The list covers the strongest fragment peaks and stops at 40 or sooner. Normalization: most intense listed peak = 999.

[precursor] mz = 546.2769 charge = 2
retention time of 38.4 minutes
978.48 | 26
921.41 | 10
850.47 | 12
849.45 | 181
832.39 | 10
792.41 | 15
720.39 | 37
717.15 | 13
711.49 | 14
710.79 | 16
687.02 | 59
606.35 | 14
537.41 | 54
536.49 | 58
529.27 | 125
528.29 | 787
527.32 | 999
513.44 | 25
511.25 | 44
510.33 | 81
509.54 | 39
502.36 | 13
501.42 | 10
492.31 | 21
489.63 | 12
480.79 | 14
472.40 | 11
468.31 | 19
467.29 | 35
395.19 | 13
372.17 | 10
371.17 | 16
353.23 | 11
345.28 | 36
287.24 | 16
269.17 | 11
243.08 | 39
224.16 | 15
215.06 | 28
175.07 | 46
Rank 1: IEENNFGIR (90%)
PTMs: none
Chemical formula: C47H74N14O16
Monoisotopic mass: 1090.5407 Da
Mass error: -1.4 ppm
Intensity explained: 14%
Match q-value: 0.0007
Protein: Protein translocase subunit SecA (secA, A0A1M5ZS08)
Residues: 605-613
Neutral mass: 1090.539 Da
Stretches of unproven order: G7-I8
Annotation: 849.45 (y7); 175.07 (y1); 243.08 (b2); 720.39 (y6); 345.28 (y3); 215.06 (a2); 978.48 (y8); 492.31 (y4); 850.47 (y7 M+1)

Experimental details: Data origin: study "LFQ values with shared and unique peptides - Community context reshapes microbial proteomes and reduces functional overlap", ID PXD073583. Sample details: medium: YCFA medium. Proteins were cut into peptides with trypsin. Precursors were fragmented using CID. Low-resolution MS/MS; allow 0.5 m/z on fragment masses.